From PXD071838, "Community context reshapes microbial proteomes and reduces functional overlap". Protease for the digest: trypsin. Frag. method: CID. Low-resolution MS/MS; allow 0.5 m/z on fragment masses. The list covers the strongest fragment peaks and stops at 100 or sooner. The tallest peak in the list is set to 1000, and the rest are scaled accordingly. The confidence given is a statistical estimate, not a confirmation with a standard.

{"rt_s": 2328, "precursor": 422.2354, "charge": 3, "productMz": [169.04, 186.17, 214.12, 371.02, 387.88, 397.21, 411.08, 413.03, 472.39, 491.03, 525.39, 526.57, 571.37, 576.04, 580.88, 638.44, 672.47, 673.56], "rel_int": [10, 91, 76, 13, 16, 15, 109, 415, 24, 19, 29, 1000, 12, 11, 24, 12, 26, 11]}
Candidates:
- NVADKVISQYK, 0.99
Modifications: none; Theoretical neutral mass: 1263.6823 Da; Mass error: +1.6 ppm; Matched intensity: 63%; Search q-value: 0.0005; Species: Butyrivibrio fibrisolvens; Measured neutral mass: 1263.684 Da; Residues whose order the peaks leave open: N1-V2, A3-V6, S8-K11
Peak labels:
186.17  a2
214.12  b2
525.39  y4
526.57  y9++
638.44  y5